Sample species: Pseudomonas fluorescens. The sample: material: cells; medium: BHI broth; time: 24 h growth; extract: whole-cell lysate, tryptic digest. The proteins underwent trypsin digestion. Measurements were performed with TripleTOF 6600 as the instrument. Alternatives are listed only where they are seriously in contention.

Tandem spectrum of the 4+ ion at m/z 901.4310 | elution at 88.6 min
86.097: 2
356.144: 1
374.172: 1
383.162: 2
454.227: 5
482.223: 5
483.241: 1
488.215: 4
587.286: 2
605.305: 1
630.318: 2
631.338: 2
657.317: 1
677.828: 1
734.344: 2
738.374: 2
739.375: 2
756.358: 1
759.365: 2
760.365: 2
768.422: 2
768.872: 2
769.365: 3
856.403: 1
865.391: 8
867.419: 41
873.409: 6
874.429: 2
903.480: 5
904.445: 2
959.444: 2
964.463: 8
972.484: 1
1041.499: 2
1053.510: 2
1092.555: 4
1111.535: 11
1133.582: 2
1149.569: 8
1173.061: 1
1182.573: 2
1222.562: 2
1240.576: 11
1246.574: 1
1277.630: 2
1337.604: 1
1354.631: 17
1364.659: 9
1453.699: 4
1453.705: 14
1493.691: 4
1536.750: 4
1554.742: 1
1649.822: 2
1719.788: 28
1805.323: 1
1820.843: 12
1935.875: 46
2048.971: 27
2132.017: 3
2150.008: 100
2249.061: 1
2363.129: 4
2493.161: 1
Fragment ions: imm. L/I 86.097, int. PEE 356.144, int. EPF 374.172, b4 383.162, a5 454.227, b5 482.223, int. PFEN 488.215, y5-H2O 587.286, y5 605.305, y11-H2O++ 630.318, b12++ 677.828, y6 734.344, b7 738.374, b14-H2O++ 768.872, b14-NH3++ 769.365, y7 865.391, b8 867.419, y17-H2O++ 959.444, b9 964.463, y9 1092.555, b10 1111.535, y10 1149.569, y21-H2O++ 1173.061, b11-H2O 1222.562, b11 1240.576, y22++ 1246.574, y11 1277.630, b12-NH3 1337.604, b12 1354.631, y12 1364.659, b13 1453.699, y13 1493.691, b14-H2O 1536.750, b14 1554.742, b15-H2O 1649.822, y15 1719.788, y16 1820.843, y17 1935.875, y18 2048.971, y19-H2O 2132.017, y19 2150.008, y20 2249.061, y21 2363.129, b23-H2O 2493.161
Candidate sequences: {"[Gln->pyro-Glu]-QVDGVKQEPFENVTIDTPEESQGKVMEEMGLR": "confident"}
Formula: C153H244N40O56S2
Calculated mass: 3601.6916 Da
Precursor mass error: +0.9 ppm
Bond coverage: 21 of 31
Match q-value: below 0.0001
Order taken from the database: Q1-G4, K6-Q7, P18-E19, K24-V25, E28-R32